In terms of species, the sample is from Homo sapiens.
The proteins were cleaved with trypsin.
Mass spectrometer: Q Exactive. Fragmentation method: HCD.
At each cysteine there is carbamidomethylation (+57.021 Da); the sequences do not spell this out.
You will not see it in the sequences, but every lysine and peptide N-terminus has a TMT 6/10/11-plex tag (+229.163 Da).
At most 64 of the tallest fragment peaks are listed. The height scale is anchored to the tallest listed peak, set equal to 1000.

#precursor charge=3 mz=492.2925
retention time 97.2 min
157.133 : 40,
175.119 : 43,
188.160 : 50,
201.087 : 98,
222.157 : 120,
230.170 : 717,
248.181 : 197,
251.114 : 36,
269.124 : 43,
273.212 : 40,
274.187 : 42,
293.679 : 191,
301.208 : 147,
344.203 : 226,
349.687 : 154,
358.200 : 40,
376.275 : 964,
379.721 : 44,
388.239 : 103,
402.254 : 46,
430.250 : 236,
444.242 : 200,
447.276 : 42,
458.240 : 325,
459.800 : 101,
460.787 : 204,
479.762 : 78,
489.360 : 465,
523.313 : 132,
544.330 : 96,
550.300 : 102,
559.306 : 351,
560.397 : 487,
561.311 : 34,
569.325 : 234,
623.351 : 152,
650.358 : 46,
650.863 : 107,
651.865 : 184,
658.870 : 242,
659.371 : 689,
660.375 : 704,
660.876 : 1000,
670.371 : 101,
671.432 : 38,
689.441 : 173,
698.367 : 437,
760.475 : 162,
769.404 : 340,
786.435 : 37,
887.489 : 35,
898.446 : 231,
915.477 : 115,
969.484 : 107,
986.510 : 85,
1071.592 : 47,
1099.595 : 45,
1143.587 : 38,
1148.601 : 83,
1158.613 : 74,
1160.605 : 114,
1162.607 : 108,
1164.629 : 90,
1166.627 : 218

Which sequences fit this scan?
AEREAEALK
Posterior probability: 0.99

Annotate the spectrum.
376.28 y1+, 489.36 y2+, 560.40 y3+, 689.44 y4+, 760.48 y5+, 523.31 y7++, 301.21 b1+, 430.25 b2+, 293.68 b3++, 358.20 b4++, 786.44 b5+, 915.48 b6+, 458.24 b6++, 986.51 b7+, 1099.60 b8+, 550.30 b8++, 671.43 y4-H2O+, 569.33 b3-NH3+, 698.37 b4-NH3+, 349.69 b4-NH3++, 769.40 b5-NH3+, 898.45 b6-NH3+, 969.48 b7-NH3+, 273.21 a1+, 402.25 a2+, 1071.59 a8+, 201.09 internal-EA, 230.17 tag ion

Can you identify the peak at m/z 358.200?
Assignment for m/z 358.200: b4++, i.e. the first 4 residues (AERE), charge 2+.